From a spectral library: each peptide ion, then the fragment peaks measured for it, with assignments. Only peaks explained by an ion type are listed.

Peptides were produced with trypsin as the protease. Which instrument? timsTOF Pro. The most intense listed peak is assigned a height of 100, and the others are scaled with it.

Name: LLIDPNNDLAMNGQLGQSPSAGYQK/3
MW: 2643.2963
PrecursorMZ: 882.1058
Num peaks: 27
303.110 6 int. MNG
441.171 6 int. DPNN
455.286 11 b4+
495.251 15 y4+
566.293 8 y5+
717.850 12 y14++
750.377 100 y7+
780.430 7 b7+
837.406 60 y8+
965.466 22 y9+
1008.533 17 b9+
1022.490 99 y10+
1079.573 45 b10+
1086.997 7 y21-NH3++
1118.550 11 y11-NH3+
1135.572 47 y11+
1263.630 11 y12+
1434.696 27 y14+
1509.738 22 b14+
1622.825 30 b15+
1789.887 17 b17-H2O+
1876.902 6 b18-H2O+
1894.929 22 b18+
2190.020 38 y21+
2287.024 21 y22-H2O+
2305.050 18 y22+
2400.122 21 y23-H2O+
Confidence: near certain, 99%

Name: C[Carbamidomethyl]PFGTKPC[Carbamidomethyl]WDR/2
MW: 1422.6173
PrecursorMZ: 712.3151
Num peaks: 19
387.150 1 b3-H2O+
403.195 1 int. PFGT
405.155 5 b3+
462.179 2 b4+
481.723 1 y7++
510.236 2 y8++
535.229 2 a5+
563.224 3 b5+
674.288 2 b6-NH3+
691.320 4 b6+
703.308 15 precursor-H2O++
733.307 26 y5+
861.401 5 y6+
962.449 4 y7+
1019.469 9 y8+
1166.540 6 y9+
1249.507 1 b10+
1263.591 15 y10+
1423.618 100 precursor+
Confidence: near certain, 99%

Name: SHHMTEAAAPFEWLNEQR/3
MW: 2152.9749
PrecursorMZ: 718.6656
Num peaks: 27
344.147 9 b3-H2O+
362.145 9 b6++
362.154 15 b3+
374.167 11 int. PFE
397.664 35 b7++
414.211 4 y3-H2O+
432.217 4 y3+
459.701 4 b9-H2O++
499.195 4 int. HMTE
528.250 4 y4-H2O+
546.262 38 y4+
560.251 7 int. PFEW
594.247 6 b5+
642.316 4 y5-NH3+
659.344 73 y5+
705.271 15 b6-H2O+
723.286 24 b6+
794.322 76 b7+
845.423 71 y6+
865.359 85 b8+
908.399 11 a9+
918.391 7 b9-H2O+
936.395 100 b9+
974.467 41 y7+
1121.539 28 y8+
1218.588 99 y9+
1289.617 8 y10+
Confidence: near certain, 99%

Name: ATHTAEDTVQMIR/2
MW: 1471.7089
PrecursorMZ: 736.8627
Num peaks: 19
292.138 4 b3-H2O+
310.152 3 b3+
411.198 11 b4+
464.224 4 b5-H2O+
547.302 3 y4+
611.274 7 b6+
641.812 12 y11-H2O++
646.372 2 y5+
650.818 31 y11++
692.332 5 y12-H2O++
726.312 2 b7+
747.419 9 y6+
862.438 10 y7+
991.482 15 y8+
1062.522 17 y9+
1163.575 29 y10+
1282.614 35 y11-H2O+
1401.678 8 y12+
1472.714 100 precursor+
Confidence: near certain, 99%

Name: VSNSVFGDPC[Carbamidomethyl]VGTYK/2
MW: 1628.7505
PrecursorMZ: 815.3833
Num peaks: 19
283.139 8 b3-H2O+
370.171 35 b4-H2O+
371.152 5 b4-NH3+
388.179 17 b4+
414.178 6 int. PC[Carbamidomethyl]VG
459.254 10 a5+
468.239 39 y4+
487.254 6 b5+
567.311 16 y5+
616.304 11 b6-H2O+
634.315 8 b6+
788.352 6 b8-H2O+
806.376 17 b8+
824.395 61 y7+
939.420 19 y8+
996.445 67 y9+
1143.513 100 y10+
1312.600 8 y12-NH3+
1329.627 5 y12+
Confidence: near certain, 99%